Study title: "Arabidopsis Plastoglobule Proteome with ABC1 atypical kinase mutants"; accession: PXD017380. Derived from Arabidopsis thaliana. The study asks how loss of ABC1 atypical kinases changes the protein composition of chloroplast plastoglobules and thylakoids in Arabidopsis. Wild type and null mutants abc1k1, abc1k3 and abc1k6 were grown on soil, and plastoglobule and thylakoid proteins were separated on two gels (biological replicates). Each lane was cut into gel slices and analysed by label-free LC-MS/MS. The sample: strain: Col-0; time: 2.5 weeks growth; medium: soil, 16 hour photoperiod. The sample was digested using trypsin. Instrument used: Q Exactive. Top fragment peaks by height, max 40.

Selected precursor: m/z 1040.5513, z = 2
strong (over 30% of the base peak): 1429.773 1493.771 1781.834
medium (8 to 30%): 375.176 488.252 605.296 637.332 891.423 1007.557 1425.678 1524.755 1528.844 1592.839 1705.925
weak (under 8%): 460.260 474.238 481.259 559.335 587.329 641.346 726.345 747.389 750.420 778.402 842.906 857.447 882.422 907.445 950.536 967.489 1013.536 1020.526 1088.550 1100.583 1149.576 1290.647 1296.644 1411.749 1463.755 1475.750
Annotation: 637.332 [y6] | 750.420 [y7 +I] | 950.536 [y9 +SI] | 1007.557 [y10 +G] | 1493.771 [y14] | 747.389 [y14^2+] | 1592.839 [y15 +V] | 1705.925 [y16 +I] | 488.252 [b4] | 587.329 [b5 +V] | 1429.773 [y14-64] | 1475.750 [y14-18] | 1528.844 [y15-64] | 460.260 [a4]
Leading candidate: NM[+15.9949]IIVPEM[+15.9949]IGSIIGVYNGK
Reliability: 90%
Other candidates: none in contention
Theoretical neutral mass: 2079.0744 Da
Cleavages seen: 7 of 18
Probably mixed in: WIPC[+57.0215]VEFELEHGFVYR, charge 2, m/z 1041.00; its peaks: 641.346 [y5] | 778.402 [y6] | 907.445 [y7] | 1020.526 [y8] | 1149.576 [y9] | 1296.644 [y10] | 1425.678 [y11] | 1524.755 [y12] | 1781.834 [y14]